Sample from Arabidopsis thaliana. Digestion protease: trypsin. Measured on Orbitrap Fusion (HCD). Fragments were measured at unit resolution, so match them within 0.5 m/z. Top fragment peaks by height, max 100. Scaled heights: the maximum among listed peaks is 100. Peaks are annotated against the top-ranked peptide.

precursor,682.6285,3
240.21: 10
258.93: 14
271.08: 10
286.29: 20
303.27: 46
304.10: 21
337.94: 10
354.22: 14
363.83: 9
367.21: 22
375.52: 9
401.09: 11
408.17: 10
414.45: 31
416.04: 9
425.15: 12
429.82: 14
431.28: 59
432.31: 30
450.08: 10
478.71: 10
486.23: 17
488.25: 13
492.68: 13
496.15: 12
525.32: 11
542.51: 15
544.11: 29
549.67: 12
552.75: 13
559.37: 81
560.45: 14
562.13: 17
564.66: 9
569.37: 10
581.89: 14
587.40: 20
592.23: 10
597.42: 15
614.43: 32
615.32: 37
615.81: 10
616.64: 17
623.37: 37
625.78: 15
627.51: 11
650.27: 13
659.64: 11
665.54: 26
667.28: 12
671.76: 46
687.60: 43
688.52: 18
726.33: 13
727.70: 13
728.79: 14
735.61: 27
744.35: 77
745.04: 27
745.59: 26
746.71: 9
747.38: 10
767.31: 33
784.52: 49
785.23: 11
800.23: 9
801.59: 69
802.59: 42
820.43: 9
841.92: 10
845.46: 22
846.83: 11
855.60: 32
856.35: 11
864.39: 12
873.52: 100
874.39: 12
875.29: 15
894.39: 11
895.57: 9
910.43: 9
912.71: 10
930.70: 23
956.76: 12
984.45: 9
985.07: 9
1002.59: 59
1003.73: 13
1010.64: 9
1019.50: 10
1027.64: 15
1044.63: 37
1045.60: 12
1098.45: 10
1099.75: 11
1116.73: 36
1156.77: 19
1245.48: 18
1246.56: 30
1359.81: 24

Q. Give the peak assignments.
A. 286.29 = b2, 303.27 = y2, 431.28 = y3, 559.37 = y4, 560.45 = y4 iso1, 587.40 = y9²⁺ or a5, 597.42 = b5-H2O, 614.43 = b10-H2O²⁺, 615.32 = b5, 623.37 = b10²⁺, 687.60 = y5, 688.52 = y5 iso1, 726.33 = b6-H2O, 744.35 = b6 or b12²⁺, 801.59 = y6, 802.59 = y6 iso1, 873.52 = b7, 874.39 = b7 iso1, 930.70 = y7, 1002.59 = b8, 1003.73 = b8 iso1, 1044.63 = y8, 1045.60 = y8 iso1, 1116.73 = b9, 1245.48 = b10

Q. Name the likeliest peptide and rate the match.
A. EREEAEEENENQQQQR
Probability: 99%

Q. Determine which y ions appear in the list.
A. y2, y3, y4, y5, y6, y7 and y8.